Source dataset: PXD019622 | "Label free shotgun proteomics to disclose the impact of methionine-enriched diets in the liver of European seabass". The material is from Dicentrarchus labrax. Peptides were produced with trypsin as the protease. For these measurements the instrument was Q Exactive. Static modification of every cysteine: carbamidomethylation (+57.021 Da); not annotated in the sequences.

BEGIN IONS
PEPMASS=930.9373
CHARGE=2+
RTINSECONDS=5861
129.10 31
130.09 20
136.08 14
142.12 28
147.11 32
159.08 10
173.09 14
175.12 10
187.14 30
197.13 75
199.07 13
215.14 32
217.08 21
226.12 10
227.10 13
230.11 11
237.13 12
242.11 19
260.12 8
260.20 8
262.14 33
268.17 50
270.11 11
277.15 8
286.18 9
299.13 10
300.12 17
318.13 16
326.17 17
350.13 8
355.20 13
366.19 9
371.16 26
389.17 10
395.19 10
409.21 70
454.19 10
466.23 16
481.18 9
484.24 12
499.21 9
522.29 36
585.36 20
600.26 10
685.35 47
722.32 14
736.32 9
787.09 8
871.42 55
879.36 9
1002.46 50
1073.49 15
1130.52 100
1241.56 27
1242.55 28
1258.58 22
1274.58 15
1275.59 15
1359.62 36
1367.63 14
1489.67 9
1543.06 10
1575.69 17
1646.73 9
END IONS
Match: ITASETQGAMGEYLFDK
Est. probability: 0.99
Competing matches: nothing close
Elemental formula: C81H125N19O29S | Calculated mass: 1859.8611 Da | Precursor error: -0.6 ppm | Explained intensity: 76% | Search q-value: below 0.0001
Explained peaks: 129.10 [y1-H2O] | 130.09 [y1-NH3] | 136.08 [imm(Y)] | 147.11 [y1] | 159.08 [int AS] | 173.09 [int TA] | 187.14 [a2] | 197.13 [b2-H2O] | 199.07 [int SE-H2O] | 215.14 [b2] | 217.08 [int SE] | 230.11 [int TQ] | 242.11 [int TAS-H2O] | 260.12 [int TAS] | 262.14 [y2] | 268.17 [b3-H2O] | 277.15 [int YL] | 286.18 [b3] | 300.12 [int SET-H2O] | 318.13 [int SET] | 350.13 [int GEY] | 355.20 [b4-H2O] | 389.17 [int TASE] | 409.21 [y3] | 481.18 [int MGEY] | 484.24 [b5-H2O] | 522.29 [y4] | 685.35 [y5] | 736.32 [y13-NH3++] | 871.42 [y7] | 1002.46 [y8] | 1073.49 [y9] | 1130.52 [y10] | 1241.56 [y11-NH3] | 1242.55 [y11-NH3 iso1] | 1258.58 [y11] | 1359.62 [y12] | 1575.69 [y14] | 1646.73 [y15]